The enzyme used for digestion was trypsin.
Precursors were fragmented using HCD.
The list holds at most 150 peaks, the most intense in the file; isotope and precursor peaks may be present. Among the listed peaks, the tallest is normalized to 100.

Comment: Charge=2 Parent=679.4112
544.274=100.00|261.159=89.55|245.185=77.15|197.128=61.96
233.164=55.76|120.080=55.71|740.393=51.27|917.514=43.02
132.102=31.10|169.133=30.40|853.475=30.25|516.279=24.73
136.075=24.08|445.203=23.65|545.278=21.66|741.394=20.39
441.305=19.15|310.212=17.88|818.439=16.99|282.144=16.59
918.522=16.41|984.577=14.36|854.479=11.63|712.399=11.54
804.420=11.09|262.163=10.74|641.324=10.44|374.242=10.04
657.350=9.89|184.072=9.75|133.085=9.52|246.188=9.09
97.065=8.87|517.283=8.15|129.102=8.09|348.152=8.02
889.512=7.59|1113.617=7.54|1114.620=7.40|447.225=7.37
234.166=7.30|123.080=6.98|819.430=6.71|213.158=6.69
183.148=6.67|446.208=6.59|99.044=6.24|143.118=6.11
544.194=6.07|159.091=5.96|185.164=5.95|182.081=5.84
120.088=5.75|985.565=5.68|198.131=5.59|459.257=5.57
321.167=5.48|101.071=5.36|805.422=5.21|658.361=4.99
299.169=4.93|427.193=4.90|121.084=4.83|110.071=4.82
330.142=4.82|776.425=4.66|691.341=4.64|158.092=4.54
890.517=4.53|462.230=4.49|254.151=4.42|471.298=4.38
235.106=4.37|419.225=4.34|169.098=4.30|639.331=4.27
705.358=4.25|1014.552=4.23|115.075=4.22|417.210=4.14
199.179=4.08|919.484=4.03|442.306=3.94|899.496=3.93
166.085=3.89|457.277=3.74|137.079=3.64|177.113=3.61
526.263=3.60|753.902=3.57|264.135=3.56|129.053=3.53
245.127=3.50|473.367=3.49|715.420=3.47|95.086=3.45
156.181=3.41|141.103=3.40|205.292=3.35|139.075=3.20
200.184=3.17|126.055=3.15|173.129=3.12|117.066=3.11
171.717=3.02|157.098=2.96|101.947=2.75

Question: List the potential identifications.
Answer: FLLPPSYVPVIL
Probability: 99%
Competing matches: none close

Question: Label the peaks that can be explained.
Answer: {"120.08": "immonium F", "121.08": "immonium F isotope", "132.10": "y1", "136.08": "immonium Y", "137.08": "immonium Y isotope", "233.16": "a2", "234.17": "a2 isotope", "245.19": "y2", "246.19": "y2 isotope", "261.16": "b2", "262.16": "b2 isotope", "264.14": "int PPS-H2O", "282.14": "int PPS", "310.21": "int PVI", "330.14": "int PSY-H2O", "348.15": "int PSY", "374.24": "b3", "441.31": "y4", "442.31": "y4 isotope", "445.20": "int PPSY", "446.21": "int PPSY isotope", "447.23": "int PSYV", "459.26": "int YVPV", "471.30": "b4", "544.27": "int PPSYV", "545.28": "int PPSYV isotope", "641.32": "int PPSYVP", "818.44": "b7", "889.51": "a8", "890.52": "a8 isotope", "899.50": "b8-H2O", "917.51": "b8", "918.52": "b8 isotope", "984.58": "y9", "1014.55": "b9", "1113.62": "b10", "1114.62": "b10 isotope"}

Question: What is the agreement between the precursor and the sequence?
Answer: Error in ppm: +1.6 (calculated m/z 679.4101).